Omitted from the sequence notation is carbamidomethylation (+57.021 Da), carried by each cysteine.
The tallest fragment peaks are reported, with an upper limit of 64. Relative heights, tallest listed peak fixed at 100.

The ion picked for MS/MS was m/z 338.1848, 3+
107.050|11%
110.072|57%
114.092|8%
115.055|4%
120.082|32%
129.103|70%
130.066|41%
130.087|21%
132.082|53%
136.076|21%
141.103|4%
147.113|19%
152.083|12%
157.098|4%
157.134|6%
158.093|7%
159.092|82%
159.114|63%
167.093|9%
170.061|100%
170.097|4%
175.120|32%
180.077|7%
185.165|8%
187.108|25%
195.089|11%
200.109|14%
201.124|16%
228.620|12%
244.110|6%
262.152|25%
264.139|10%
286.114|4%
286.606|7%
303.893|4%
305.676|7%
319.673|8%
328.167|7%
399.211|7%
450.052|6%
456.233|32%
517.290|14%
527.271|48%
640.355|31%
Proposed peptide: WSVLAGHSR
Estimated probability: 99%
Competing matches: none
Modifications: none; Chemical formula: C45H69N15O12; Cleavages seen: 6 of 8; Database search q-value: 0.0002; Source protein: Talin 1 (TLN1, A0A9L0T6A2)
Marked peaks:
107.050|11% ?
110.072|57% immonium H
114.092|8% ?
115.055|4% ?
120.082|32% ?
129.103|70% ?
130.066|41% ?
130.087|21% ?
132.082|53% ?
136.076|21% ?
141.103|4% ?
147.113|19% ?
152.083|12% ?
157.098|4% ?
157.134|6% ?
158.093|7% y1-17
159.092|82% immonium W
159.114|63% ?
167.093|9% ?
170.061|100% ?
170.097|4% ?
175.120|32% y1
180.077|7% ?
185.165|8% ?
187.108|25% ?
195.089|11% ?
200.109|14% y3^2
201.124|16% ?
228.620|12% y4^2
244.110|6% ?
262.152|25% y2
264.139|10% y5^2
286.114|4% ?
286.606|7% ?
303.893|4% ?
305.676|7% ?
319.673|8% ?
328.167|7% ?
399.211|7% y3
450.052|6% ?
456.233|32% y4
517.290|14% ?
527.271|48% y5
640.355|31% y6

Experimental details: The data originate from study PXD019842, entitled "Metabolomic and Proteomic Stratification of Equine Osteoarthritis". Derived from Equus caballus. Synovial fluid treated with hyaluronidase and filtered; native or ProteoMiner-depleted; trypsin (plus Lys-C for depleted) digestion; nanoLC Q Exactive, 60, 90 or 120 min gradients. Digestion of the proteins employed trypsin. Spectra were acquired on Q Exactive.